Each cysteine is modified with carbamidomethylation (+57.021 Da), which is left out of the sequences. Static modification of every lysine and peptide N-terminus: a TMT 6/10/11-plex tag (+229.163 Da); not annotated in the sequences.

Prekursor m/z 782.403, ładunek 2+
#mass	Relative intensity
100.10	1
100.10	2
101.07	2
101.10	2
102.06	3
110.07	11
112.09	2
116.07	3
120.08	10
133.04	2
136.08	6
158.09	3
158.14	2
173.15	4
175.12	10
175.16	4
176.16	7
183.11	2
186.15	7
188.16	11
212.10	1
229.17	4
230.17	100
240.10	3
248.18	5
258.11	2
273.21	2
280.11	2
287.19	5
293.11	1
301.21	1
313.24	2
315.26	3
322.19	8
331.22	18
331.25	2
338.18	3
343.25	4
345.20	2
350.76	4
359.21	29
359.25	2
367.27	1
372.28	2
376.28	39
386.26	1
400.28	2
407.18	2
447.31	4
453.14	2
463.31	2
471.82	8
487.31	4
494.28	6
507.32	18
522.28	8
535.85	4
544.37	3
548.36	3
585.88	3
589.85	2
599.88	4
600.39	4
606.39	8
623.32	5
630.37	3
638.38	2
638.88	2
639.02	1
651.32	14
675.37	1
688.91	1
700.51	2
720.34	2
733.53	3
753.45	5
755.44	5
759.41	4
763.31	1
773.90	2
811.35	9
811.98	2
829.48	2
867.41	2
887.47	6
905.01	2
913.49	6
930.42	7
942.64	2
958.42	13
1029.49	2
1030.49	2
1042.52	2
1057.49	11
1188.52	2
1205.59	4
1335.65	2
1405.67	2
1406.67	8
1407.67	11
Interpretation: EYECFVMK (confidence 99%)
Modified residues: only the fixed ones
Elemental formula: C65[13C]8H112N12[15N]2O19S2
Calculated mass: 1562.7879 Da
Explained intensity: 58%
Protein: Beta-taxilin (Txlnb, Q8VBT1)
Location: 432-439
Measured neutral mass: 1562.791 Da
Matched peaks: cleaved tag 230.17 | y1 376.28 | b1 359.21 | a1 331.22 | y2 507.32 | b3 651.32 | b5 958.42 | b6 1057.49 | Imm-F 120.08 | b4 811.35 | b2 522.28 | y3 606.39 | a5 930.42 | y5 913.49 | Imm-Y 136.08 | a2 494.28 | y4 753.45 | a3 623.32 | y7 1205.59 | Imm-E 102.06 | b7 1188.52 | Imm-C(cam) 133.04 | YEC internal 453.14 | CFV internal 407.18 | y1-NH3 359.25 | a6 M+1 1030.49 | y6 1042.52 | a6 1029.49

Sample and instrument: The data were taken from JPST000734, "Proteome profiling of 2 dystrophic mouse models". Derived from Mus musculus. Sample details: strain: C57BL/6 background; material: tibialis anterior muscle; health: mixed: healthy and Duchenne muscular dystrophy models; time: 16 weeks of age; multiplexed genotypes: wild type, mdx, mdx52 (3 mice each); fraction: IEF fraction 50. Digest: trypsin. Instrument and fragmentation method: Q Exactive, HCD.